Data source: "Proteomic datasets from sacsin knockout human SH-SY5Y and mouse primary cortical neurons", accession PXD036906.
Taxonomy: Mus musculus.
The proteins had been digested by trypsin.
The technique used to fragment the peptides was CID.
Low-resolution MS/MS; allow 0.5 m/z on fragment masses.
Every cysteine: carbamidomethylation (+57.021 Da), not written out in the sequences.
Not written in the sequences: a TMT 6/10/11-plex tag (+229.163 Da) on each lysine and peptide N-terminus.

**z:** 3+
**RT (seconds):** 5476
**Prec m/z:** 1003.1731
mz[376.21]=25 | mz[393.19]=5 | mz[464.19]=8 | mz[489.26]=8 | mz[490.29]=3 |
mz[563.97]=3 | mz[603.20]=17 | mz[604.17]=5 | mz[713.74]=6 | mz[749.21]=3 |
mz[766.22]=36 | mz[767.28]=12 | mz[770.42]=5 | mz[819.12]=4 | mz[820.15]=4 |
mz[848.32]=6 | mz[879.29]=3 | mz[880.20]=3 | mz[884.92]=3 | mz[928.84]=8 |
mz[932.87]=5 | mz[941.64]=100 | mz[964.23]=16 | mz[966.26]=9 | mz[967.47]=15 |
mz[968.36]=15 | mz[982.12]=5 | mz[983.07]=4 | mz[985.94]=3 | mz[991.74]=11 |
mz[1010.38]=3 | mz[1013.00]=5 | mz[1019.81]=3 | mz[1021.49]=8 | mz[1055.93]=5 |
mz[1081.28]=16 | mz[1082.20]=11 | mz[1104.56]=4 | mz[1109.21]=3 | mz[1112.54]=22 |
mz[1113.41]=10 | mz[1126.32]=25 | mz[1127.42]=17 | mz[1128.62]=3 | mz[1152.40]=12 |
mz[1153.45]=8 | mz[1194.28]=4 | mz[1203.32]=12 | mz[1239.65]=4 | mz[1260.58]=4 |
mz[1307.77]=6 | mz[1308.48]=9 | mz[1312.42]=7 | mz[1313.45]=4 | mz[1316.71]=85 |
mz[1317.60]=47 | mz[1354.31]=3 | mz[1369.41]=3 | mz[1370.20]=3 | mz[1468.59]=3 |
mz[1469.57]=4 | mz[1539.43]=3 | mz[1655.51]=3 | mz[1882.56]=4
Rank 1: YAPSGNYVACGGLDNICSIYNLK
Certainty: 99%
Competing matches: none in contention
Chemical formula: C127[13C]8H209N31[15N]2O40S2; Calculated mass: 3006.4985 Da; Matched intensity: 75%; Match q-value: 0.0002; Neutral mass: 3006.497 Da
Fragment annotation: 376.21 = y1 | 393.19 = b1 | 464.19 = b2 | 489.26 = y2 | 490.29 = y2 iso1 | 603.20 = y3 | 604.17 = y3 iso1 | 713.74 = b12^2 | 749.21 = y4-NH3 | 766.22 = y4 | 767.28 = y4 iso1 | 770.42 = b13^2 | 848.32 = y13^2 | 879.29 = y5 | 884.92 = b15^2 | 941.64 = b16^2 | 964.23 = b7-H2O or y15^2 | 966.26 = y6 | 982.12 = b7 | 983.07 = b7 iso1 | 1021.49 = b17^2 | 1055.93 = b18-H2O^2 | 1081.28 = b8 | 1082.20 = b8 iso1 | 1112.54 = b19-H2O^2 | 1126.32 = y7 | 1127.42 = y7 iso1 | 1152.40 = b9 | 1153.45 = b9 iso1 | 1203.32 = b20^2 | 1239.65 = y8 | 1308.48 = y22^2 | 1312.42 = b10 | 1313.45 = b10 iso1 | 1316.71 = b22^2 | 1369.41 = b11 | 1468.59 = y10 | 1539.43 = b13